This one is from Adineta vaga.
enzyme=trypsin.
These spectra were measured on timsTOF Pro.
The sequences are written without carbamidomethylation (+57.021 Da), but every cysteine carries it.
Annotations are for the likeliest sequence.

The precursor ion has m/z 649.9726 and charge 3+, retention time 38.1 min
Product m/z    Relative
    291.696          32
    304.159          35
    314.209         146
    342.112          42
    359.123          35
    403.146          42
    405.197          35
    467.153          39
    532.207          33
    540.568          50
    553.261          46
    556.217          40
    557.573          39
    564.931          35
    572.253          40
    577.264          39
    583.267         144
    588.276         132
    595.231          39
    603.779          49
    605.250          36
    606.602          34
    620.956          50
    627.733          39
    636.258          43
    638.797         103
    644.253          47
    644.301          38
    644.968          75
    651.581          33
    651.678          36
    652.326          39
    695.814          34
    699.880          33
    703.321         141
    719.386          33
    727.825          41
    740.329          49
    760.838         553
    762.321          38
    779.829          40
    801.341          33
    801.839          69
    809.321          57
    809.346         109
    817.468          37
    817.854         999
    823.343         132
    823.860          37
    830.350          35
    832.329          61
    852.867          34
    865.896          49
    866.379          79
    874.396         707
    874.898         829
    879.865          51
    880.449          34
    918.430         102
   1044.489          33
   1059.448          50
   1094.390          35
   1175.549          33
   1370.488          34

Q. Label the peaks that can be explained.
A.
- 405.20: y3 +EEK
- 918.43: y7
- 1175.55: y9 +AW
- 588.28: y9++
- 638.80: y10++ +T
- 703.32: y11++ +E
- 760.84: y12++ +D
- 817.85: y13++ +N
- 874.40: y14++ +I
- 583.27: y14+++
- 314.21: b3 +SLI
- 809.35: y13-NH3++
- 865.90: y14-NH3++
- 644.30: precursor-NH3+++
- 874.90: y14++ isotope

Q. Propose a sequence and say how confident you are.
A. SLINDETAWNDRQEEK
Probability: 0.99